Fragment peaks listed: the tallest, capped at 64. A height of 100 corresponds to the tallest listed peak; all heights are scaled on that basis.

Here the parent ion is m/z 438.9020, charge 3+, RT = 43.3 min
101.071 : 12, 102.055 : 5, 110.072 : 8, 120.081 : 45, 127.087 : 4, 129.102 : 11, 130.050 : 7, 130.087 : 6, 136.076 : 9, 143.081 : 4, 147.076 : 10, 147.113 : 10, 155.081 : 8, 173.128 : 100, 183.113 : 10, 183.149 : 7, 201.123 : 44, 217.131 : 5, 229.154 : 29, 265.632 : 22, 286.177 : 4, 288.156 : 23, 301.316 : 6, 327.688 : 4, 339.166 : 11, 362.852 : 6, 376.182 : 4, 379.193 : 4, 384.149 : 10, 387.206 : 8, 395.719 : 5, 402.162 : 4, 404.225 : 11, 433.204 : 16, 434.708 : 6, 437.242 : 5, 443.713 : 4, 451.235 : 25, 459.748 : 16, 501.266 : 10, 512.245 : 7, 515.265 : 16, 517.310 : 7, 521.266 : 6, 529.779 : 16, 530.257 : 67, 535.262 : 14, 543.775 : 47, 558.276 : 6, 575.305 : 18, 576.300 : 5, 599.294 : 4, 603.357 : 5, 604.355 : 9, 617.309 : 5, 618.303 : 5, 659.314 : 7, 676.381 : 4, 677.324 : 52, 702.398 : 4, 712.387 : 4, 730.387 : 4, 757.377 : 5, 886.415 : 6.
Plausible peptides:
1. RRFDPTQQGPI (99%)
Molecular formula: C57H91N19O17
Mass error: +0.1 ppm
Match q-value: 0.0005
Protein match: Disintegrin and metalloproteinase domain-containing protein 23 (Adam23, Q9R1V7)
Location: 819-829
Residues the ladder does not order: R1-D4, P5-T6, P10-I11
Assigned peaks: 229.154 [y2], 286.177 [y3], 575.305 [b4], 288.156 [b4++], 387.206 [b6++], 451.235 [b7++], 515.265 [b8++], 543.775 [b9++], 558.276 [b4-NH3], 535.262 [b9-NH3++], 512.245 [internal-PTQQG], 101.071 [Imm-Q], 120.081 [Imm-F]

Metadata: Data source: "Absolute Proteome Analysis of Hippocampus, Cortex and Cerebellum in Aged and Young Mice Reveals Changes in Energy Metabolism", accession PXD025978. In terms of species, the sample is from Mus musculus. Conditions of this sample: strain: C57BL/10J; extract: SDS lysate, MED FASP LysC and trypsin digest. Proteolysis was carried out with trypsin. Instrument used: Q Exactive HF. Fragmentation used: HCD.